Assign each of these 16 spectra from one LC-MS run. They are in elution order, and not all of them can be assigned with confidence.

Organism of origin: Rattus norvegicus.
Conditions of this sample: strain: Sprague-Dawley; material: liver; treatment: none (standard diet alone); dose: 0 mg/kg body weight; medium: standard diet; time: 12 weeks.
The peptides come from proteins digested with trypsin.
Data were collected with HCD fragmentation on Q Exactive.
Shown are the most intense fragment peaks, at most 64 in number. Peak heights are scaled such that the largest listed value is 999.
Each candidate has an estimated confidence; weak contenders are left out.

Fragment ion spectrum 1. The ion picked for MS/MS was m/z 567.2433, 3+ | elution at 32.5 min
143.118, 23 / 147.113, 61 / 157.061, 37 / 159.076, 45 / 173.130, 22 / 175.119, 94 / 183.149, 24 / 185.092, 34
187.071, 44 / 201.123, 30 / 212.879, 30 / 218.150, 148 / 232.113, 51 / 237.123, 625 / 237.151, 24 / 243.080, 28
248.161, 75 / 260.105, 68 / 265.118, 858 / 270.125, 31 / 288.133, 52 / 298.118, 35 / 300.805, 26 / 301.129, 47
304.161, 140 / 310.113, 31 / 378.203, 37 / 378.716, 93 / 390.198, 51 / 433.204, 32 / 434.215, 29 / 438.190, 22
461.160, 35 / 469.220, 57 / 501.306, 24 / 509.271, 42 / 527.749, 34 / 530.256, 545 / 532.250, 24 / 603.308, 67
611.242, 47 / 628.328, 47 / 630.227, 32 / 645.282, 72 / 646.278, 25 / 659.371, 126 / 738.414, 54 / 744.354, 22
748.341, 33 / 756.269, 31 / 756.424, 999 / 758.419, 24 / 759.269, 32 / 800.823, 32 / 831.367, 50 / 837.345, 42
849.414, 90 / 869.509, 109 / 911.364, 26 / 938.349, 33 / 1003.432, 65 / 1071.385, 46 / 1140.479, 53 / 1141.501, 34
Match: VC[+57.0215]YHHGDSVDPEER
Confidence: secure
Alternatives: none found
Annotation: [(175.119, "y1"), (304.161, "y2"), (433.204, "y3"), (530.256, "y4"), (645.282, "y5"), (744.354, "y6"), (1003.432, "y9"), (1140.479, "y10"), (800.823, "y13²⁺"), (260.105, "b2"), (938.349, "b8-H2O"), (232.113, "a2"), (310.113, "internal HGD"), (438.190, "internal YHH"), (461.160, "internal C[+57.0215]YH")]
Apparently also in the isolation window: TYIPPKGETK, charge 2, m/z 567.31; its peaks: y1 147.113, y2 248.161, b2 265.118, b3 378.203, y6 659.371, y7 756.424, y8 869.509

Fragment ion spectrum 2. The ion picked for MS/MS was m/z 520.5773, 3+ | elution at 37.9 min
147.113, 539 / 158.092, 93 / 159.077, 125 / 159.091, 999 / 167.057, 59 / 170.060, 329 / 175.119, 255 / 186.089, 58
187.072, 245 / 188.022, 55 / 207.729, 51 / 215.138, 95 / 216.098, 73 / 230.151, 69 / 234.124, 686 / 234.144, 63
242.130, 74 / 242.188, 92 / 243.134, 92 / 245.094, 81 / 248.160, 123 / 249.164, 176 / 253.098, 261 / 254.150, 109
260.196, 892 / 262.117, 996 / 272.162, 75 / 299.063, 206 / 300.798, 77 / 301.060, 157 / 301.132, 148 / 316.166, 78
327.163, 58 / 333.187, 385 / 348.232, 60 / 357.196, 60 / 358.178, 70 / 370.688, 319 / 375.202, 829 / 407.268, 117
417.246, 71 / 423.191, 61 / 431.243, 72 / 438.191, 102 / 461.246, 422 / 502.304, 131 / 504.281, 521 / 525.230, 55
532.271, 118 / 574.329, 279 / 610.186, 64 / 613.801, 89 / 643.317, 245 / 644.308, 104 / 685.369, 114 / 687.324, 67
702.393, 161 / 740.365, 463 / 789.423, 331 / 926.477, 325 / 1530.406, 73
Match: WM[+15.9949]YHHSQLQGTR
Confidence: secure
Alternatives: none found
Annotation: [(175.119, "y1"), (333.187, "y3"), (461.246, "y4"), (574.329, "y5"), (702.393, "y6"), (789.423, "y7"), (926.477, "y8"), (532.271, "y9²⁺"), (613.801, "y10²⁺"), (687.324, "y11²⁺"), (158.092, "y1-NH3"), (438.191, "internal YHH"), (159.091, "immonium W")]

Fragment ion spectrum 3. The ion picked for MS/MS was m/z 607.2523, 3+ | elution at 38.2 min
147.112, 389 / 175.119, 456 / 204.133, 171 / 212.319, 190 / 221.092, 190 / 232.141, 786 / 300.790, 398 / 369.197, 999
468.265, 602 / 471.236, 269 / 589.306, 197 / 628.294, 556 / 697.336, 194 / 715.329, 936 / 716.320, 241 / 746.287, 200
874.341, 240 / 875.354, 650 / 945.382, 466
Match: YGIHC[+57.0215]DQAC[+57.0215]SC[+57.0215]VHGR
Confidence: secure
Alternatives: none found
Annotation: [(175.119, "y1"), (232.141, "y2"), (369.197, "y3"), (468.265, "y4"), (628.294, "y5"), (715.329, "y6"), (875.354, "y7"), (221.092, "b2"), (471.236, "b4"), (746.287, "b6"), (874.341, "b7"), (945.382, "b8")]

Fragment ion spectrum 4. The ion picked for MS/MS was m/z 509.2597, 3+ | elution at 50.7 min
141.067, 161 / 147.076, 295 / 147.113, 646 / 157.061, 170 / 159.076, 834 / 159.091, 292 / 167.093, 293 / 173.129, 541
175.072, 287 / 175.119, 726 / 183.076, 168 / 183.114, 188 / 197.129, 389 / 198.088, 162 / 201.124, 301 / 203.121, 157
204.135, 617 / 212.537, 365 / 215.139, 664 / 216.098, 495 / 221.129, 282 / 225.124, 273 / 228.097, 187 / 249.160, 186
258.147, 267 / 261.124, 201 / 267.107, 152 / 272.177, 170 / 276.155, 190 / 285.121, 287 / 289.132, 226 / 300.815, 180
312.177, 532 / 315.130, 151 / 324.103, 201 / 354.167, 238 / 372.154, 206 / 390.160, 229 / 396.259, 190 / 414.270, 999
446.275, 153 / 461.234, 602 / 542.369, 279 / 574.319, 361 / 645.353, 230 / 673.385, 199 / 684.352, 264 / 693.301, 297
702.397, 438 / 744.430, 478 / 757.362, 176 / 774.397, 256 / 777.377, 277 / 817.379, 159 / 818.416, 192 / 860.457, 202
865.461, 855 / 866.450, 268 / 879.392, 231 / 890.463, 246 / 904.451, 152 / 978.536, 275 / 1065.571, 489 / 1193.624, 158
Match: ASSSQSLYC[+57.0215]KPLGK
Confidence: secure
Alternatives: none found
Annotation: [(147.113, "y1"), (204.135, "y2"), (414.270, "y4"), (542.369, "y5"), (702.397, "y6"), (865.461, "y7"), (978.536, "y8"), (1065.571, "y9"), (1193.624, "y10"), (684.352, "y12²⁺"), (159.076, "b2"), (396.259, "y4-H2O"), (141.067, "b2-H2O"), (228.097, "b3-H2O"), (315.130, "b4-H2O"), (390.160, "internal SSSQ")]

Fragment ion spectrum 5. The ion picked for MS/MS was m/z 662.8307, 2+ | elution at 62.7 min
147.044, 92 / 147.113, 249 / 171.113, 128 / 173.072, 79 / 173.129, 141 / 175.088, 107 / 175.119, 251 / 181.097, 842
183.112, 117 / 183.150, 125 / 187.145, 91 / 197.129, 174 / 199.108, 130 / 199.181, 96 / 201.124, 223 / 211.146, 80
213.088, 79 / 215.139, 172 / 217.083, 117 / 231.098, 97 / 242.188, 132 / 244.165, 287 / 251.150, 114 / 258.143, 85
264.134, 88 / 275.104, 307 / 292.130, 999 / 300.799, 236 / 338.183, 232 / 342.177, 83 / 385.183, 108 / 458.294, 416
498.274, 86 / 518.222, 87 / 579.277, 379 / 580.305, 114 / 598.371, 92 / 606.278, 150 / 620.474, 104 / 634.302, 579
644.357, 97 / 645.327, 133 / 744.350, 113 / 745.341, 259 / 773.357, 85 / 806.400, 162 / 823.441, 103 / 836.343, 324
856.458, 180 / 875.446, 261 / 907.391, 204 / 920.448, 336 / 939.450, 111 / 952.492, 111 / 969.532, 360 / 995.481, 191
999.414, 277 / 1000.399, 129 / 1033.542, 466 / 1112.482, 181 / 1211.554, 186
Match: YQINNISTM[+15.9949]PK
Confidence: secure
Alternatives: none found
Annotation: [(147.113, "y1"), (244.165, "y2"), (579.277, "y5"), (806.400, "y7"), (920.448, "y8"), (1033.542, "y9"), (292.130, "b2"), (969.532, "y9-CH4SO"), (275.104, "b2-NH3"), (264.134, "a2"), (342.177, "internal INN")]

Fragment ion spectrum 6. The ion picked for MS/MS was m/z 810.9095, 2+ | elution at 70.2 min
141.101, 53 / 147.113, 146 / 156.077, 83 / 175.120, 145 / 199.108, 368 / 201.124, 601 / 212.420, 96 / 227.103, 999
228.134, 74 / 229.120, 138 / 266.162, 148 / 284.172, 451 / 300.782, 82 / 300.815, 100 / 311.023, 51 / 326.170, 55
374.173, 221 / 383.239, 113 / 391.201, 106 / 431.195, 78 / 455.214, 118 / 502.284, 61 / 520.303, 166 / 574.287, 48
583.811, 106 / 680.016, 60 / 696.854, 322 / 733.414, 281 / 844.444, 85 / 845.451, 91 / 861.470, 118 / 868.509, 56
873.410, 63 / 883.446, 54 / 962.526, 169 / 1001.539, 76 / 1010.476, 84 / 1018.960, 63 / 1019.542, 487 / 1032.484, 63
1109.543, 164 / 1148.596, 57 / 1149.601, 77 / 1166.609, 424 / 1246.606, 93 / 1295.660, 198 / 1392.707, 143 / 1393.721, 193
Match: DLPEFGTQGGVHVHK
Confidence: secure
Alternatives: none found
Annotation: [(147.113, "y1"), (284.172, "y2"), (383.239, "y3"), (520.303, "y4"), (733.414, "y7"), (861.470, "y8"), (962.526, "y9"), (1019.542, "y10"), (1166.609, "y11"), (583.811, "y11²⁺"), (1295.660, "y12"), (1392.707, "y13"), (696.854, "y13²⁺"), (229.120, "b2"), (326.170, "b3"), (455.214, "b4"), (266.162, "y2-H2O"), (844.444, "y8-NH3"), (1001.539, "y10-H2O"), (1148.596, "y11-H2O"), (1149.601, "y11-NH3"), (201.124, "a2"), (199.108, "internal PE-CO"), (227.103, "internal PE"), (374.173, "internal PEF"), (431.195, "internal PEFG"), (845.451, "y8-NH3 iso1"), (1393.721, "y13 iso1")]

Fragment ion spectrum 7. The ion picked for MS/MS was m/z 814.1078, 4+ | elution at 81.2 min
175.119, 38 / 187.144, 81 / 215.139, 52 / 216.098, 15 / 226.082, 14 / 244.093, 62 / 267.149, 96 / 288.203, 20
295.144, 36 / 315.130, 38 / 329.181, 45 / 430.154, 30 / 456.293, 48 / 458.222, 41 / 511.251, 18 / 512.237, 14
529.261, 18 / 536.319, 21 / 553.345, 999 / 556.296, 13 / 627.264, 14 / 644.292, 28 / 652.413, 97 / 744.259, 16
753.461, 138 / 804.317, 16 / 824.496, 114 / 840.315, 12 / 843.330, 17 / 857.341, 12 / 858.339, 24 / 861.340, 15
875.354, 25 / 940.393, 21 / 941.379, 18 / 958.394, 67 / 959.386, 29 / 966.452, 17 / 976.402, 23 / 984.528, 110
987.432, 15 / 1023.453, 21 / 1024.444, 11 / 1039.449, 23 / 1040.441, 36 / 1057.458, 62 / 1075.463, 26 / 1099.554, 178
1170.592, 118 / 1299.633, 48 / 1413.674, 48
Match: FFASSIQHHVSDC[+57.0215]TEM[+15.9949]SHLGC[+57.0215]MHYTVR
Confidence: outside chance
Alternatives: FFASSIQHHVSDC[+57.0215]TEMSHLGC[+57.0215]M[+15.9949]HYTVR (outside chance)
Annotation (best match): [(175.119, "y1"), (1023.453, "y8"), (512.237, "y8²⁺"), (295.144, "b2"), (329.181, "y5-H2O²⁺"), (940.393, "y15-H2O²⁺"), (267.149, "a2")]
Apparently also in the isolation window: TLNEADC[+57.0215]ATVPPAIR, charge 2, m/z 814.41; its peaks: b2 215.139, y2 288.203, y4 456.293, b4 458.222, b5 529.261, y5 553.345, b6 644.292, y6 652.413, y7 753.461, b7 804.317, y8 824.496, b8 875.354, b9 976.402, y9 984.528, y10 1099.554, y11 1170.592, y12 1299.633, y13 1413.674

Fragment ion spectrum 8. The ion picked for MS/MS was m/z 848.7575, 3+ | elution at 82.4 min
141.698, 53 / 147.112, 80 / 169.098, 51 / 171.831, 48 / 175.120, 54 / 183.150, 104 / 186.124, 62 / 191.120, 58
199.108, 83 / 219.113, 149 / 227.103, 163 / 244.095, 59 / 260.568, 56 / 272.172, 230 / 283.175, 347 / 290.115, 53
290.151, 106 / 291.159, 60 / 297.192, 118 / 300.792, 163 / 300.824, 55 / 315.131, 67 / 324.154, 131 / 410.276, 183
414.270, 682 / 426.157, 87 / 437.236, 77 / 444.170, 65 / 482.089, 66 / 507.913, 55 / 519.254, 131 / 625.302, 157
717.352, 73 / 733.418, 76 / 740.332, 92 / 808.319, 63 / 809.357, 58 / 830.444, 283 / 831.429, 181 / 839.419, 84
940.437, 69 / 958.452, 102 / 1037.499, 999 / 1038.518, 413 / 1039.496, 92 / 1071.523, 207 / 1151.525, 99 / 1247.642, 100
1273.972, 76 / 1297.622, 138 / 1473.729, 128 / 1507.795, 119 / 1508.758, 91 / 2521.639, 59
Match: GSSTEAEPAKIPEPIPTVDSHEPR
Confidence: probable
Alternatives: none found
Annotation: [(175.120, "y1"), (272.172, "y2"), (625.302, "y5"), (740.332, "y6"), (940.437, "y8"), (1037.499, "y9"), (519.254, "y9²⁺"), (1247.642, "y11"), (1473.729, "y13"), (958.452, "b10"), (1071.523, "b11"), (1297.622, "b13"), (315.131, "b4-H2O"), (444.170, "b5-H2O"), (297.192, "internal PAK"), (324.154, "internal PEP"), (410.276, "internal PAKI"), (437.236, "internal IPEP")]

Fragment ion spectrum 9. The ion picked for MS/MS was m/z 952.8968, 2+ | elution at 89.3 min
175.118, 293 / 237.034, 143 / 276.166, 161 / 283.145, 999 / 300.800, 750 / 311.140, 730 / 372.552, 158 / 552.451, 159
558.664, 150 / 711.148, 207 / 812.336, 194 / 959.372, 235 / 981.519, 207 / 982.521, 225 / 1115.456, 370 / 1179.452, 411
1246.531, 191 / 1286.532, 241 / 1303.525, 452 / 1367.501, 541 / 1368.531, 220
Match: YFVQGMGYM[+15.9949]ASSC[+57.0215]MTR
Confidence: probable
Alternatives: none found
Annotation: [(175.118, "y1"), (276.166, "y2"), (812.336, "y7"), (959.372, "y8"), (1179.452, "y10"), (1367.501, "y12"), (311.140, "b2"), (1115.456, "y10-CH4SO"), (1303.525, "y12-CH4SO"), (283.145, "a2")]

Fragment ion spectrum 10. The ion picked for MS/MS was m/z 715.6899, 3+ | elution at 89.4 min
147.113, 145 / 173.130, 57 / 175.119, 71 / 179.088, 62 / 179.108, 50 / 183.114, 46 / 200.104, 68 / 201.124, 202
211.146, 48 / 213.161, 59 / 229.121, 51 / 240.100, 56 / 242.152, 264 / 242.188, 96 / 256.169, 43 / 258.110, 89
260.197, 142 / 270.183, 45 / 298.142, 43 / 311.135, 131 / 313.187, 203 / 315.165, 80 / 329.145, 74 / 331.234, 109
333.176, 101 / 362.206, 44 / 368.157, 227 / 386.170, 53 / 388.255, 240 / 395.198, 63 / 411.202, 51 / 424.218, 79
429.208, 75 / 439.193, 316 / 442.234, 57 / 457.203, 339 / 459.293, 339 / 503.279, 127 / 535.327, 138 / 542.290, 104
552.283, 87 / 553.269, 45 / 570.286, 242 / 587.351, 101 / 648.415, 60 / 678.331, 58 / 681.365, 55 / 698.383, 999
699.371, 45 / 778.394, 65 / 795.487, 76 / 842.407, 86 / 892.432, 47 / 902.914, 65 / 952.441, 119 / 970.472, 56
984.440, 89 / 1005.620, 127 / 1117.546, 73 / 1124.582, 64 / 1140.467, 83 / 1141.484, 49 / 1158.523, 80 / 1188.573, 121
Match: IKVC[+57.0215]EMLLHEC[+57.0215]ELQSQK
Confidence: probable
Alternatives: none found
Annotation: [(147.113, "y1"), (362.206, "y3"), (892.432, "y7"), (1158.523, "y9"), (902.914, "y14²⁺"), (952.441, "y15²⁺"), (242.188, "b2"), (1124.582, "b9"), (1141.484, "y9-NH3"), (429.208, "b7-NH3²⁺")]

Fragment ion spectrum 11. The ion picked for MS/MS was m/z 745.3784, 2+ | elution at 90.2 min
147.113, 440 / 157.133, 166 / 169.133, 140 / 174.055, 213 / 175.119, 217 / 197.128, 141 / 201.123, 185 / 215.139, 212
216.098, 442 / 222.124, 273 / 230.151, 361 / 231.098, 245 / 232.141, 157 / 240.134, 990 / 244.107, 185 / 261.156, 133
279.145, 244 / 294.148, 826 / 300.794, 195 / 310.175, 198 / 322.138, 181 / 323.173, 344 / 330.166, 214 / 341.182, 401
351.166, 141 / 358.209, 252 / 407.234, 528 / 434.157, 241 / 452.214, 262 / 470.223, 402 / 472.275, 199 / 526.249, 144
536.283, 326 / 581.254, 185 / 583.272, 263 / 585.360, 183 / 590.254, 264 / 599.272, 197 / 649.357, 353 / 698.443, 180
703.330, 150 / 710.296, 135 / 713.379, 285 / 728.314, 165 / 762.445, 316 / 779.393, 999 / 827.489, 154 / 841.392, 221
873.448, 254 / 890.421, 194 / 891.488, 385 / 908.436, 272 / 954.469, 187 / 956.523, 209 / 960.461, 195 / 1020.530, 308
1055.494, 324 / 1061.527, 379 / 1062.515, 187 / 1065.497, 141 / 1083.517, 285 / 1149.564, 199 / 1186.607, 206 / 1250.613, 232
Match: [-17.0265]-QKTEEELLEIM[+15.9949]K
Confidence: secure
Alternatives: none found
Annotation: [(147.113, "y1"), (294.148, "y2"), (407.234, "y3"), (536.283, "y4"), (649.357, "y5"), (762.445, "y6"), (891.488, "y7"), (1020.530, "y8"), (1149.564, "y9"), (1250.613, "y10"), (240.134, "b2"), (341.182, "b3"), (470.223, "b4"), (599.272, "b5"), (728.314, "b6"), (841.392, "b7"), (954.469, "b8"), (1083.517, "b9"), (230.151, "y2-CH4SO"), (472.275, "y4-CH4SO"), (585.360, "y5-CH4SO"), (698.443, "y6-CH4SO"), (827.489, "y7-CH4SO"), (956.523, "y8-CH4SO"), (222.124, "b2-H2O"), (323.173, "b3-H2O"), (452.214, "b4-H2O"), (581.254, "b5-H2O"), (710.296, "b6-H2O"), (1065.497, "b9-H2O"), (713.379, "precursor-CH4SO²⁺"), (231.098, "internal TE")]

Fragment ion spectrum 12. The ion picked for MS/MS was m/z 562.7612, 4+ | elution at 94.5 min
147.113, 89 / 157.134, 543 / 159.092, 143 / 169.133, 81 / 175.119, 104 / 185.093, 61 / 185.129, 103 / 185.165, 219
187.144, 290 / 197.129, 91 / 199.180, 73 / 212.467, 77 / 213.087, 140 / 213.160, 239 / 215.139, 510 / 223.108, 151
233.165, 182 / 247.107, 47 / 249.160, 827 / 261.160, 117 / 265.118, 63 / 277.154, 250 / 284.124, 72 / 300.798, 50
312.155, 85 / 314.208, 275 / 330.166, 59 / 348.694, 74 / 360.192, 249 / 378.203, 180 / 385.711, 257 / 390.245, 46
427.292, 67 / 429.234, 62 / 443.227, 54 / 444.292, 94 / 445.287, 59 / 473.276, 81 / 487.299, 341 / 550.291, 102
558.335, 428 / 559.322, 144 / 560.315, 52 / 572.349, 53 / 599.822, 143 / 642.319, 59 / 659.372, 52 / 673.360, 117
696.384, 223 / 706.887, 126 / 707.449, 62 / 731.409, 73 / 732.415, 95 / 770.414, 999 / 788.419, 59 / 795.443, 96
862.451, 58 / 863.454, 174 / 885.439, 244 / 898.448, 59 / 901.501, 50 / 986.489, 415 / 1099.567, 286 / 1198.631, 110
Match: AISYC[+57.0215]HETM[+15.9949]TGWVHDVLGR
Confidence: probable
Alternatives: none found
Annotation: [(175.119, "y1"), (444.292, "y4"), (559.322, "y5"), (696.384, "y6"), (348.694, "y6²⁺"), (795.443, "y7"), (185.129, "b2"), (157.134, "a2"), (159.092, "immonium W")]
Apparently also in the isolation window: LYTLVLTDPDAPSRK, charge 3, m/z 563.65; its peaks: y1 147.113, b2 277.154, b3 378.203, y3 390.245, y4 487.299, y5 558.335, y6 673.360, y7 770.414, y8 885.439, y9 986.489

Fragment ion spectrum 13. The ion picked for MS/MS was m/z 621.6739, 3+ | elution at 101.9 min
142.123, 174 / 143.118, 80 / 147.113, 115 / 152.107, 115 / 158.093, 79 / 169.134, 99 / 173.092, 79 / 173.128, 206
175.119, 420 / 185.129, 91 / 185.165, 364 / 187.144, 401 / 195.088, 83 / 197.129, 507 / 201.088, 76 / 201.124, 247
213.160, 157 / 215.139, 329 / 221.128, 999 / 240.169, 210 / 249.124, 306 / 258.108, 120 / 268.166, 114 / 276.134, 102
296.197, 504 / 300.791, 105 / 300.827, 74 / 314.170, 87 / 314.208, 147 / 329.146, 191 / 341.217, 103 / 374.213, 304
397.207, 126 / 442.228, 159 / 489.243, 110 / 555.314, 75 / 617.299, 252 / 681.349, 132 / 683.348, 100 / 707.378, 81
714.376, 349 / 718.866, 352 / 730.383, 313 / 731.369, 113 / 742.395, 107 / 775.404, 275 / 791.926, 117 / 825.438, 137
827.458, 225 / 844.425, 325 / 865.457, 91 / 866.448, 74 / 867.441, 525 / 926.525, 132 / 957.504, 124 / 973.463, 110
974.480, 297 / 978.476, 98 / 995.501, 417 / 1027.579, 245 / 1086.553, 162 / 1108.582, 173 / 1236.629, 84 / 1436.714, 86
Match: LTVIAEQIQHLQDQAR
Confidence: secure
Alternatives: none found
Annotation: [(175.119, "y1"), (374.213, "y3"), (489.243, "y4"), (617.299, "y5"), (730.383, "y6"), (867.441, "y7"), (995.501, "y8"), (1108.582, "y9"), (1236.629, "y10"), (683.348, "y11²⁺"), (1436.714, "y12"), (718.866, "y12²⁺"), (775.404, "y13²⁺"), (215.139, "b2"), (314.208, "b3"), (158.093, "y1-NH3"), (978.476, "y8-NH3"), (866.448, "y15-H2O²⁺"), (197.129, "b2-H2O"), (296.197, "b3-H2O"), (187.144, "a2"), (173.092, "internal AE-CO"), (173.128, "internal TV-CO"), (185.129, "internal IA"), (185.165, "internal VI-CO"), (201.088, "internal AE"), (201.124, "internal TV"), (213.160, "internal VI"), (258.108, "internal EQ"), (314.170, "internal IAE"), (329.146, "internal AEQ"), (442.228, "internal IAEQ")]

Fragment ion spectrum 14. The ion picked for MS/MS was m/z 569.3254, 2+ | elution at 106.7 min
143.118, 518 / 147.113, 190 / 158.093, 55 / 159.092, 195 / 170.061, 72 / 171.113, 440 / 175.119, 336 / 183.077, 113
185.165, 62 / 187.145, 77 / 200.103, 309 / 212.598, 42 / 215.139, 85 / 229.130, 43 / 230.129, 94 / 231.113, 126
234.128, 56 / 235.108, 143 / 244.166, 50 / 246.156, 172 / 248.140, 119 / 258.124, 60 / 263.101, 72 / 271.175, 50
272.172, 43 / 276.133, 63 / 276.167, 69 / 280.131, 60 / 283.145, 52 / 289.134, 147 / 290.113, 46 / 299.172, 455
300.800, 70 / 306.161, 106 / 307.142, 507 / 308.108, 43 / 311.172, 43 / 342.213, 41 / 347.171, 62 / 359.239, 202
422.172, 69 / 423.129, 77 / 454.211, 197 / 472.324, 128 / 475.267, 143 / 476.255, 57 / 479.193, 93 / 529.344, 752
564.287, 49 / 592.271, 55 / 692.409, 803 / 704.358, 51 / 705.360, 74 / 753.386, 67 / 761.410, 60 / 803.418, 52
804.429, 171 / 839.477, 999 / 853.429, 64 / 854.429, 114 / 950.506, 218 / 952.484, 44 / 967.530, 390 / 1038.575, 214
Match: VAQFYGLLAR
Confidence: secure
Alternatives: none found
Annotation: [(175.119, "y1"), (246.156, "y2"), (359.239, "y3"), (472.324, "y4"), (529.344, "y5"), (692.409, "y6"), (839.477, "y7"), (967.530, "y8"), (1038.575, "y9"), (171.113, "b2"), (299.172, "b3"), (158.093, "y1-NH3"), (229.130, "y2-NH3"), (342.213, "y3-NH3"), (950.506, "y8-NH3"), (592.271, "b5-NH3"), (143.118, "a2"), (271.175, "a3"), (200.103, "internal AQ"), (248.140, "internal QF-CO"), (276.133, "internal QF"), (347.171, "internal AQF")]

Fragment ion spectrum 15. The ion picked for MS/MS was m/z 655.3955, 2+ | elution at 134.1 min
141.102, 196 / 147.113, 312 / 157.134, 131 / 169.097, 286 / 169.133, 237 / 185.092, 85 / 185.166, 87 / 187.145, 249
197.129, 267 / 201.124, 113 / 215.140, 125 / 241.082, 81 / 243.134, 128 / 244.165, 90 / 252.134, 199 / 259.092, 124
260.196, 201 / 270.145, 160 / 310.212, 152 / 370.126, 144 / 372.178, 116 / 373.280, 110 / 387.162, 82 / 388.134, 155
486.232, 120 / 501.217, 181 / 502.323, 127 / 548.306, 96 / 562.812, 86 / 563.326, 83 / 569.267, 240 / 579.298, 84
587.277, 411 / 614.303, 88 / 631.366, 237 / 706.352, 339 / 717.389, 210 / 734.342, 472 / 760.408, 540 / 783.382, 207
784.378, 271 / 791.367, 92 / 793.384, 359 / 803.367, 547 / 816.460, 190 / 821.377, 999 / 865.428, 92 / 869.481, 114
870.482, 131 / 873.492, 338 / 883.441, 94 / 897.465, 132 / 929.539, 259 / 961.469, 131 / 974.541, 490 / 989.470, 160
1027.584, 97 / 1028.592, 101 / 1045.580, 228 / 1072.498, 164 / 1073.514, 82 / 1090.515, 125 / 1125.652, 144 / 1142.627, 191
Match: AIPVLVSVLQDR
Confidence: probable
Alternatives: none found
Annotation: [(717.389, "y6"), (816.460, "y7"), (929.539, "y8"), (1028.592, "y9"), (1125.652, "y10"), (563.326, "y10²⁺"), (157.134, "a2")]
Apparently also in the isolation window: DRDVTFSPATIEEELIK, charge 3, m/z 655.01; its peaks: y1 147.113, y2 260.196, y3 373.280, b3 387.162, y4 502.323, b5 587.277, y5 631.366, b6 734.342, y6 760.408, b7 821.377, y7 873.492, y8 974.541, b10 1090.515, y10 1142.627

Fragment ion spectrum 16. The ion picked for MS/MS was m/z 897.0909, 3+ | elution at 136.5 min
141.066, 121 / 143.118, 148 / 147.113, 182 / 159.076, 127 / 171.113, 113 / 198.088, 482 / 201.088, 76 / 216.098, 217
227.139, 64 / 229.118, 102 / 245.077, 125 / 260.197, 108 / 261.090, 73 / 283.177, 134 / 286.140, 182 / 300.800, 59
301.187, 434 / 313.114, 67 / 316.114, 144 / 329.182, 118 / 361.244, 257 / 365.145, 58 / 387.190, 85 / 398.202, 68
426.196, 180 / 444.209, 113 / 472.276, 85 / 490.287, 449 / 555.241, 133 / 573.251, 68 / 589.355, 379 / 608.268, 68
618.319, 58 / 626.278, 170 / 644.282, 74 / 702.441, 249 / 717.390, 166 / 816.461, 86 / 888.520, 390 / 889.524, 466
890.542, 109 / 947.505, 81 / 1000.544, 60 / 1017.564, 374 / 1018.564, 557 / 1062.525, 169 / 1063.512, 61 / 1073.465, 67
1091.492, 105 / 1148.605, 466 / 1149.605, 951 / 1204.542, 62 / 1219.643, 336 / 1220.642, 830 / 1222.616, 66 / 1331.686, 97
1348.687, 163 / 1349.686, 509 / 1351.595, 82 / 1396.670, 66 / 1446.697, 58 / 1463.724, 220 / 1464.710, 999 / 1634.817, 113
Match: APVTYDALMEMEYLDMVVNESLR
Confidence: probable
Alternatives: none found
Annotation: [(618.319, "y5"), (717.390, "y6"), (816.461, "y7"), (947.505, "y8"), (1062.525, "y9"), (1351.595, "b12"), (1204.542, "b11-H2O")]